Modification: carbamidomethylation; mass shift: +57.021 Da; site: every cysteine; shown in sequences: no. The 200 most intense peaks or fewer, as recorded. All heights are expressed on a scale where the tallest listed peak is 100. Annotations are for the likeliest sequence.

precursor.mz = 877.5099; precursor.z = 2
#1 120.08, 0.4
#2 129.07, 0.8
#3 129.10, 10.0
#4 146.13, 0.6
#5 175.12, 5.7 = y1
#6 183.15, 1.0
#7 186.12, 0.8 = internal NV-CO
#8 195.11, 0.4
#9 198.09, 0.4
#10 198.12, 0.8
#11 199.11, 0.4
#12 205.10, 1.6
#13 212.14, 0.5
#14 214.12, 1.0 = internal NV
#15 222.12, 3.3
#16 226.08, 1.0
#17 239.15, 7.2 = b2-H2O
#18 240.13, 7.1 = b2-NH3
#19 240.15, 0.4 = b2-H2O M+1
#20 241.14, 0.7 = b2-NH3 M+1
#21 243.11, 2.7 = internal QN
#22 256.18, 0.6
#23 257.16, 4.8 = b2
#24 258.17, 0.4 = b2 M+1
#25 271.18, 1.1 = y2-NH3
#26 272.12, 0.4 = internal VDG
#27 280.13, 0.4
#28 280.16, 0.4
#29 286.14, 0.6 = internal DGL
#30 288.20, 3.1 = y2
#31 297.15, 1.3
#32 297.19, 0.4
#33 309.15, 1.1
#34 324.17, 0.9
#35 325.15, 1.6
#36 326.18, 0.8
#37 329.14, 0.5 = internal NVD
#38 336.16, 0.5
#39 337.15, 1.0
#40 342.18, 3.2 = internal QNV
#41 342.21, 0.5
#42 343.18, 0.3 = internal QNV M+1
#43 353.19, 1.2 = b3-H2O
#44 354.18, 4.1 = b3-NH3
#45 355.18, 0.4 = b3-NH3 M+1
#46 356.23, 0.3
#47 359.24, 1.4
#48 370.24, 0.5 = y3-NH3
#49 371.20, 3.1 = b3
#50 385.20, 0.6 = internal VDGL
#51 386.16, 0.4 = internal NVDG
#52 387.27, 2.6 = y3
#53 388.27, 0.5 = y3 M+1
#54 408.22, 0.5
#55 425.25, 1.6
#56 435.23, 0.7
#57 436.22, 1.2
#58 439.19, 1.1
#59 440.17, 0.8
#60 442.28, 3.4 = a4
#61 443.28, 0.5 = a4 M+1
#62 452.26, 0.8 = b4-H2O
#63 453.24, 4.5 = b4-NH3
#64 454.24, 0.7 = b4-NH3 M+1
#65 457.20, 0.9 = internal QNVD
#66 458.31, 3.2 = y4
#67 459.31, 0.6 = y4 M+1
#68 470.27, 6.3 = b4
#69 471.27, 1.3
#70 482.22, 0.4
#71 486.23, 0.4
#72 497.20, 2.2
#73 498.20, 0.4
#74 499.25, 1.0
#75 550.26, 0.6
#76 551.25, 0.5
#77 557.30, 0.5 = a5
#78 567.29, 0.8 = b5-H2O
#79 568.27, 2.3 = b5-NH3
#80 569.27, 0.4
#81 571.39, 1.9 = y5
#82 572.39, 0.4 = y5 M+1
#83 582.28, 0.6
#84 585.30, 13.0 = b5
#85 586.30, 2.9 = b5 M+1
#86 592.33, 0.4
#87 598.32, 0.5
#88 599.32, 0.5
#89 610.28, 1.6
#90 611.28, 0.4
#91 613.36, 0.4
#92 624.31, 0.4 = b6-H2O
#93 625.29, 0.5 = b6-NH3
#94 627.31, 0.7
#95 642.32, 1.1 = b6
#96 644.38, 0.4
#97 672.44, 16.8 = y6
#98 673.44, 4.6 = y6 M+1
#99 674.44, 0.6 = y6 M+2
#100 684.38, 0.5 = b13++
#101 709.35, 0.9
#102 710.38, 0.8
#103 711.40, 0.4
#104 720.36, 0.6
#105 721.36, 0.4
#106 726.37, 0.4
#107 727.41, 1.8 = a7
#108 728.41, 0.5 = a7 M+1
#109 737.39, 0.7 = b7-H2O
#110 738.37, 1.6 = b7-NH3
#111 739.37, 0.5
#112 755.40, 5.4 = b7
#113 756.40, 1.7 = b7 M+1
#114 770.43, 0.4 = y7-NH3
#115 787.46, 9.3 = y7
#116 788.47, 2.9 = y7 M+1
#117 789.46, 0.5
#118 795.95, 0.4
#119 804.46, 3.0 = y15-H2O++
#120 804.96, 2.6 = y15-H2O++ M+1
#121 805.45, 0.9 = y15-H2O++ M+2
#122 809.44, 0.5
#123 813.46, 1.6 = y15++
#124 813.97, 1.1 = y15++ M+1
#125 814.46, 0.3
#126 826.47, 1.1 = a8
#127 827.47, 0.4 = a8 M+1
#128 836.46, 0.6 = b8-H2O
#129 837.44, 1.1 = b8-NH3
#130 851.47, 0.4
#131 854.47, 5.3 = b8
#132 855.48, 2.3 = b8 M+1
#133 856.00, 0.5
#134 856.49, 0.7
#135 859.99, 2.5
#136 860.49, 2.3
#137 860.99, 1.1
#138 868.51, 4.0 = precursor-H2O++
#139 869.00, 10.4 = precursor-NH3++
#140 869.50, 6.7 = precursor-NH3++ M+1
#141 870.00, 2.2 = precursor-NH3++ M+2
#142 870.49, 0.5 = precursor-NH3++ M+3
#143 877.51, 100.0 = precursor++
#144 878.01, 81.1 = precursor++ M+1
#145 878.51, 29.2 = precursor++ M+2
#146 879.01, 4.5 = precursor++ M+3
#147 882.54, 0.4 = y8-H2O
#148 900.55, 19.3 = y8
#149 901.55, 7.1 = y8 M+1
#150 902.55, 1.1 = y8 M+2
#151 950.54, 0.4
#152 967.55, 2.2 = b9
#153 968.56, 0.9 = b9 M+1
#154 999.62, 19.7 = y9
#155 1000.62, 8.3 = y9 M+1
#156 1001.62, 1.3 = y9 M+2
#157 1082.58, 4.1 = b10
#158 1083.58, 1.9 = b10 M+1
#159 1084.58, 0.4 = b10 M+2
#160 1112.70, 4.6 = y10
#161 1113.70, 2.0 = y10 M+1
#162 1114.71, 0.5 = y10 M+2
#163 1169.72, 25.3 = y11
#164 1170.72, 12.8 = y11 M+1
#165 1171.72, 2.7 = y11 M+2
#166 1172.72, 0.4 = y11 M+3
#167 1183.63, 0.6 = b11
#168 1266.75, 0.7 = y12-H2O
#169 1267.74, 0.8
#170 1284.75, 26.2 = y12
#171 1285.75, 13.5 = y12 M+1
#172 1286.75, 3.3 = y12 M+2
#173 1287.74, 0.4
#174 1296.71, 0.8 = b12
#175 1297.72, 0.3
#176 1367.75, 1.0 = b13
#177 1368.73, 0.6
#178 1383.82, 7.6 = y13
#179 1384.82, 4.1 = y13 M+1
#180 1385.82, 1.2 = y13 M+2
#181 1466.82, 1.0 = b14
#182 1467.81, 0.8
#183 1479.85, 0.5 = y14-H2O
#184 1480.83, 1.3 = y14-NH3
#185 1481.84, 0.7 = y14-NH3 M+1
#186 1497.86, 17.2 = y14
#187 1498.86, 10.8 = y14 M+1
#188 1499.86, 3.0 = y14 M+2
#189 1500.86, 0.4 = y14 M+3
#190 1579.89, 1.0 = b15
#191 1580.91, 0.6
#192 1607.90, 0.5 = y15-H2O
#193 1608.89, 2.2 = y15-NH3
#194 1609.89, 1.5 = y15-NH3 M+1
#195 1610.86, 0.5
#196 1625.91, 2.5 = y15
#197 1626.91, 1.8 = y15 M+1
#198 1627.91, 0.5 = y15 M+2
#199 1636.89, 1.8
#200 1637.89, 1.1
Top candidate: KQNVDGLVLDTLAVIR
Confidence: 99%
Modified residues: none | Mass error: -2.6 ppm | Matched intensity: 90% | Backbone bonds with an ion: 15 of 15 | Protein's organism: Homo sapiens | Neutral mass: 1753.005 Da

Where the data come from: Species: Homo sapiens. Proteins were subjected to digestion with trypsin. MS2 fragmentation method: HCD.